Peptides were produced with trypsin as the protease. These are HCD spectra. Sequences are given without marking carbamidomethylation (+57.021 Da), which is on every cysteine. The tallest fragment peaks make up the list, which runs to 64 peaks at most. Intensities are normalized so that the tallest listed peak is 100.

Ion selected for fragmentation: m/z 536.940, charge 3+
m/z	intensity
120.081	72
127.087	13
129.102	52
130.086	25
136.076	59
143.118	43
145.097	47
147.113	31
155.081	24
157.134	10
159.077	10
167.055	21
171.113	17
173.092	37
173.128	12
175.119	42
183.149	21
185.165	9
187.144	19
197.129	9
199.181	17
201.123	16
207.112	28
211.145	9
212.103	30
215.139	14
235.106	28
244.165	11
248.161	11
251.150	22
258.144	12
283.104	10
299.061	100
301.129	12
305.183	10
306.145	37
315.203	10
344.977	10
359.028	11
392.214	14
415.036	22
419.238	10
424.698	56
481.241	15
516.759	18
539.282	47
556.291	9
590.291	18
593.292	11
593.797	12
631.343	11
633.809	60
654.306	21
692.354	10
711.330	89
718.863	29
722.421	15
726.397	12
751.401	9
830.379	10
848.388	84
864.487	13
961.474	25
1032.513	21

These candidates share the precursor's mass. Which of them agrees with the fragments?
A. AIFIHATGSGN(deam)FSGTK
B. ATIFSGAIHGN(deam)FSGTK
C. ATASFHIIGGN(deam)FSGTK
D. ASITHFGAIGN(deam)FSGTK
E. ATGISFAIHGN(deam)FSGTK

E: ATGISFAIHGN(deam)FSGTK.

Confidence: 90%
Matched peaks: 147.113 (y1) | 248.161 (y2) | 305.183 (y3) | 392.214 (y4) | 539.282 (y5) | 654.306 (y6) | 711.330 (y7) | 848.388 (y8) | 424.698 (y8++) | 961.474 (y9) | 481.241 (y9++) | 1032.513 (y10) | 516.759 (y10++) | 590.291 (y11++) | 633.809 (y12++) | 718.863 (y14++) | 173.092 (b2) | 129.102 (y1-H2O) | 130.086 (y1-NH3) | 830.379 (y8-H2O) | 155.081 (b2-H2O) | 212.103 (b3-H2O) | 145.097 (a2) | 143.118 (int. GI-CO) | 159.077 (int. TG) | 171.113 (int. GI) | 173.128 (int. IS-CO) | 201.123 (int. IS) | 207.112 (int. SF-CO) | 235.106 (int. SF) | 251.150 (int. IH) | 258.144 (int. GIS) | 306.145 (int. SFA) | 120.081 (imm F)